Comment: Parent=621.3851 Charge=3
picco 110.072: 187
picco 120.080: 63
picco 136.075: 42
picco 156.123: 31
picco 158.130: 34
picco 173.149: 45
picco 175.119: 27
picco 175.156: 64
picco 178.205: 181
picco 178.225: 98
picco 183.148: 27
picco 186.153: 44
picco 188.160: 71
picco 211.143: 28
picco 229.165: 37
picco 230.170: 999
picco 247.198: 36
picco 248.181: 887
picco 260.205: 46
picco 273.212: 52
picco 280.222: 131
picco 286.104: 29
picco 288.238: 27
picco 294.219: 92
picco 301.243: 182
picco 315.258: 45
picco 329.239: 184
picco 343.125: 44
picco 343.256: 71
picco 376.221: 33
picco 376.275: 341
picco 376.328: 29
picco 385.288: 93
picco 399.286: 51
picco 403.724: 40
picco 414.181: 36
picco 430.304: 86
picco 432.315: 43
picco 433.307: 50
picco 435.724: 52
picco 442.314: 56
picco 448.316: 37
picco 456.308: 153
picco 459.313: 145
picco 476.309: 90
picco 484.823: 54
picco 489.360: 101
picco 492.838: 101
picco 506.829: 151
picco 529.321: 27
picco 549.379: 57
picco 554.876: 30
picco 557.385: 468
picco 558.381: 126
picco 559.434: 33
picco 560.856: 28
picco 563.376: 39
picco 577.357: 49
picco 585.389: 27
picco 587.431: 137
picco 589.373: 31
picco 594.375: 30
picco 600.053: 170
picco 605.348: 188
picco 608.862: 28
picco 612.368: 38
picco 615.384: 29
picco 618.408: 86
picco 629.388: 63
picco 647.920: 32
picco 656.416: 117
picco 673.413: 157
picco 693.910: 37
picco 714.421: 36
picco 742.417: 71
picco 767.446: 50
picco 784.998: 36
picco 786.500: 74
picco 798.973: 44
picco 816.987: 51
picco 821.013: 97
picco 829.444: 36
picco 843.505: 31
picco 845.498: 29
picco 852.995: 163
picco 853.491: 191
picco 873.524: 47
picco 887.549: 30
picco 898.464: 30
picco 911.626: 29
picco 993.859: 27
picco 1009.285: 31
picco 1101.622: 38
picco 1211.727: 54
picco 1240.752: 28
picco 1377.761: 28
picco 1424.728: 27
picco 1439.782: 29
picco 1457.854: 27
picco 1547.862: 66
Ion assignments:
y1 +K(tmt): 376.275
b1 +(tmt)-K(tmt): 587.431
b1++: 294.219
b3++ +PL: 399.286
b4++ +N: 456.308
b5++ +T: 506.829
b6++ +L: 563.376
b7 +D: 1240.752
y2-CH4SO: 459.313
y3-CH4SO: 558.381
y3-NH3: 605.348
y4-CH4SO: 673.413
y9-CH4SO: 1211.727
b7-NH3++: 612.368
a1: 559.434
prec-CH4SO+++: 600.053
prec-H2O+++: 615.384
tag ion: 230.170
Peptide call: (tmt)-K(tmt)PLNTLDVM(ox)K(tmt) (high, 90%)
Modifications: a TMT 6/10/11-plex tag on the N-terminus, a TMT 6/10/11-plex tag on K1, oxidation on M9 and a TMT 6/10/11-plex tag on K10 | Formula: C75[13C]12H151N16[15N]3O22S | Error: +1.0 ppm | Bonds covered: 7 of 9 | Measured neutral mass: 1861.133 Da | Order not fixed by the main ion series: P2-L3, V8-M9

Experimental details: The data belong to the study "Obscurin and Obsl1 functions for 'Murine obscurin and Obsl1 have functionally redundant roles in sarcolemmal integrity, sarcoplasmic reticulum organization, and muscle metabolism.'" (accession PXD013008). The sample was prepared from Mus musculus. Experimental condition: run type: fraction series; material: soleus muscle. Digest: trypsin. Mass spectrometer: LTQ Orbitrap Elite. Fragmentation method: HCD.